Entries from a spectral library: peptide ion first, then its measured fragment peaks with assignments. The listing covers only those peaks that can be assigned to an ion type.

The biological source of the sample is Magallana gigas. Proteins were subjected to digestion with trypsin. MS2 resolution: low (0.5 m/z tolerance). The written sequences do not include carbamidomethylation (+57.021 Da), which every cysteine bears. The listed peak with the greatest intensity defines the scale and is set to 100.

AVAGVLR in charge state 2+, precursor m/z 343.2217
- 143.1 (11) (a2)
- 171.1 (41) (b2)
- 175.1 (33) (y1)
- 242.2 (11) (b3)
- 258.3 (70) (y5^2)
- 288.3 (37) (y2)
- 299.3 (46) (b4)
- 334.7 (82) (parent-H2O^2)
- 370.4 (9) (y3-NH3 or a5)
- 387.4 (94) (y3)
- 388.4 (8) (y3 13C)
- 398.3 (18) (b5)
- 399.4 (7) (b5 13C)
- 511.3 (14) (b6)
- 515.3 (100) (y5)
- 516.3 (12) (y5 13C)
ID confidence: confident, 99%

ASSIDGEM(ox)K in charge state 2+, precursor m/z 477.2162
- 159.2 (5) (b2)
- 228.2 (6) (b3-H2O)
- 294.3 (4) (y2)
- 341.3 (9) (b4-H2O)
- 359.3 (6) (b4)
- 389.4 (100) (y7-H2O^2)
- 398.3 (20) (y7^2)
- 441.7 (11) (y8^2)
- 456.2 (7) (b5-H2O)
- 468.3 (97) (parent-H2O^2)
- 531.3 (2) (b6)
- 595.2 (52) (y5)
- 596.2 (5) (y5 13C)
- 708.4 (14) (y6)
- 795.4 (33) (y7)
- 796.4 (5) (y7 13C)
- 807.3 (2) (b8)
ID confidence: confident, 99%

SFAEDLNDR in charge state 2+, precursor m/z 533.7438
- 175.1 (3) (y1)
- 207.1 (42) (a2)
- 235.1 (30) (b2)
- 290.2 (4) (y2)
- 306.2 (13) (b3)
- 404.3 (18) (y3)
- 416.8 (20) (y7^2)
- 435.2 (12) (b4)
- 490.3 (9) (y8^2)
- 517.3 (16) (y4)
- 518.3 (4) (y4 13C)
- 524.5 (71) (parent-H2O^2)
- 550.2 (5) (b5)
- 632.3 (37) (y5)
- 633.3 (10) (y5 13C)
- 645.3 (6) (b6-H2O)
- 761.3 (33) (y6)
- 762.3 (10) (y6 13C)
- 832.4 (100) (y7)
- 833.4 (25) (y7 13C)
ID confidence: confident, 99%

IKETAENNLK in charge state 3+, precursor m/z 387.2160
- 129.2 (9) (y1-H2O)
- 147.2 (8) (y1)
- 260.3 (3) (y2)
- 263.4 (15) (b5-H2O^2)
- 272.3 (16) (b5^2)
- 336.7 (15) (b6^2)
- 451.0 (9) (b8^2 or y8-H2O^2)
- 472.2 (8) (b4)
- 488.3 (35) (y4)
- 489.3 (9) (y4 13C)
- 515.0 (27) (y9-H2O^2)
- 523.9 (100) (y9^2)
- 543.3 (11) (b5)
- 599.3 (10) (y5-H2O)
- 617.3 (35) (y5)
- 618.3 (8) (y5 13C)
ID confidence: confident, 99%

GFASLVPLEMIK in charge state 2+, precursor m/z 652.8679
- 276.3 (3) (b3)
- 363.3 (3) (b4)
- 391.3 (2) (y3)
- 448.3 (4) (a5)
- 458.3 (18) (b5-H2O)
- 476.3 (18) (b5)
- 477.3 (5) (b5 13C)
- 520.3 (2) (y4)
- 557.4 (24) (b6-H2O)
- 558.4 (8) (b6-H2O 13C)
- 575.3 (48) (b6)
- 576.4 (13) (b6 13C)
- 644.1 (37) (parent-H2O^2)
- 730.5 (100) (y6)
- 731.5 (37) (y6 13C)
- 785.5 (3) (b8)
- 786.6 (2) (b8 13C)
- 829.6 (73) (y7)
- 830.5 (28) (y7 13C)
- 914.6 (3) (b9)
- 942.6 (9) (y8)
- 943.6 (4) (y8 13C)
- 1029.6 (10) (y9)
- 1030.6 (6) (y9 13C)
- 1100.7 (4) (y10)
- 1101.6 (3) (y10 13C)
- 1158.7 (8) (b11)
- 1159.6 (7) (b11 13C)
ID confidence: confident, 99%

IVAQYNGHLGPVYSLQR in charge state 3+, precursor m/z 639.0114
- 213.2 (3) (b2)
- 503.3 (2) (y4)
- 568.5 (14) (y15^3)
- 666.4 (5) (y5)
- 671.1 (11) (y12^2)
- 752.6 (17) (y13^2)
- 816.7 (14) (y14^2)
- 852.2 (100) (y15^2)
ID confidence: confident, 99%